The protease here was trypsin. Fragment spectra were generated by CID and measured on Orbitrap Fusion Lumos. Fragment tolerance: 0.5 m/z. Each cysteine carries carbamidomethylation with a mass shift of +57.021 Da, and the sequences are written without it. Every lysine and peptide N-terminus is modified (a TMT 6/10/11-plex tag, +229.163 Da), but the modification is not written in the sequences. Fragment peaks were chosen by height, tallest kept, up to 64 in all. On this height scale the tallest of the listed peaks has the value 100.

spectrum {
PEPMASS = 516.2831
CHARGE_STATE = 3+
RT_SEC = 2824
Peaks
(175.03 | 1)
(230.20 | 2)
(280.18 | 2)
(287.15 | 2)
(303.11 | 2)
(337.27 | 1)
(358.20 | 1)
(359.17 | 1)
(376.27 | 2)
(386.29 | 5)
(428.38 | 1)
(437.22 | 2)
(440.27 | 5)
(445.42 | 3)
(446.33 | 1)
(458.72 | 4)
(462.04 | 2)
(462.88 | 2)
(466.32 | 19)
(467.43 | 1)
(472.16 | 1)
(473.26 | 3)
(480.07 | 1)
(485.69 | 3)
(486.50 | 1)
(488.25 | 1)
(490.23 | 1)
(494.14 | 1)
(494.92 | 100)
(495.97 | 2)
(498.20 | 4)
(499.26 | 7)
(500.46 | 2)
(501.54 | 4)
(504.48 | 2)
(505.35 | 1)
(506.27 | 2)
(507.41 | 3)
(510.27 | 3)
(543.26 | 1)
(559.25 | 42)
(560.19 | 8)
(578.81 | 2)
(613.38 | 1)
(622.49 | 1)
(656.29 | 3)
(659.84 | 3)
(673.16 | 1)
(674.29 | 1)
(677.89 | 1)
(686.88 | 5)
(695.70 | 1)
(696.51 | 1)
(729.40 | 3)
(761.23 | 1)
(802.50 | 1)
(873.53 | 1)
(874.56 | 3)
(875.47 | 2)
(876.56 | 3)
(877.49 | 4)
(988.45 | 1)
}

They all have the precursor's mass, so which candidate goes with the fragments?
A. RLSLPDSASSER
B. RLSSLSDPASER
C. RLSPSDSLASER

Option: B; peptide: RLSSLSDPASER.

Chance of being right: 99%
Annotation:
462.04  y4
559.25  y5
874.56  y8
386.29  b1
499.26  b2
494.92  b7²⁺
686.88  b11²⁺
500.46  b2 M+1
560.19  y5 M+1